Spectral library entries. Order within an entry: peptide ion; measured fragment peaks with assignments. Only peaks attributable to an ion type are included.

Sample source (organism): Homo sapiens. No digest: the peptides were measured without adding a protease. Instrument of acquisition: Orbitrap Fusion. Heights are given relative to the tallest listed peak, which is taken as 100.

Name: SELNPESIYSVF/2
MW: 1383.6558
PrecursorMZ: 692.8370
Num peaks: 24
120.081 100 imm. F
136.076 63 imm. Y
159.113 45 SV-CO internal
166.087 86 y1
187.108 22 SV internal
189.087 31 a2
217.082 98 b2
227.103 30 PE internal
228.135 16 LN internal
265.155 31 y2
296.125 32 PES-H2O internal
314.135 51 PES internal
330.166 36 b3
427.218 16 PESI internal
428.179 15 NPES internal
444.210 28 b4
523.252 20 b5-H2O
524.235 15 b5-NH3
541.264 13 b5
590.285 10 PESIY internal
739.323 35 b7-H2O
757.338 39 b7
852.413 44 b8-H2O
870.421 55 b8
Probability: 99%